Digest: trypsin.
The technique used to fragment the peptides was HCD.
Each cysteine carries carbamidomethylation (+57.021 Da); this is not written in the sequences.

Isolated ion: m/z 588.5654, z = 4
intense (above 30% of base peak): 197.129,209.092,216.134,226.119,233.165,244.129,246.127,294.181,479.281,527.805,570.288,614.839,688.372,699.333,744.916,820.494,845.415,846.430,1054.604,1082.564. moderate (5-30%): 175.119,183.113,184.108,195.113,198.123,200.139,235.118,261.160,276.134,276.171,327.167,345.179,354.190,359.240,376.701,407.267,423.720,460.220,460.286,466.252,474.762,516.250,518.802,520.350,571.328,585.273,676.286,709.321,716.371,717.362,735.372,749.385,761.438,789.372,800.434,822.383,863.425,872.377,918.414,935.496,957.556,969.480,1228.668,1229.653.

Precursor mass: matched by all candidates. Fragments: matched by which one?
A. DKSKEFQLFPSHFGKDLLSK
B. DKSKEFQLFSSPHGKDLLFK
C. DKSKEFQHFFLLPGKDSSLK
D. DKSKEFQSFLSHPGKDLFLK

Option B. Tally of matched b and y ions: 7 for A, 16 for B, 4 for C and 10 for D.

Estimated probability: 0.99
Ion assignments:
y2	294.181
y3	407.267
y4	520.350
y7	820.494
y8	957.556
y8^2	479.281
y9	1054.604
y9^2	527.805
y10^2	571.328
y11	1228.668
y11^2	614.839
y12^2	688.372
y13^2	744.916
b2	244.129
b6	735.372
b7	863.425
y2-H2O	276.171
y9-H2O^2	518.802
y14-NH3^2	800.434
b2-H2O	226.119
b5-H2O	570.288
b6-H2O	717.362
b7-H2O	845.415
a2	216.134
int LF-CO	233.165
int PH	235.118
int LF	261.160
int FQ	276.134
int SKE-H2O	327.167
int SKE	345.179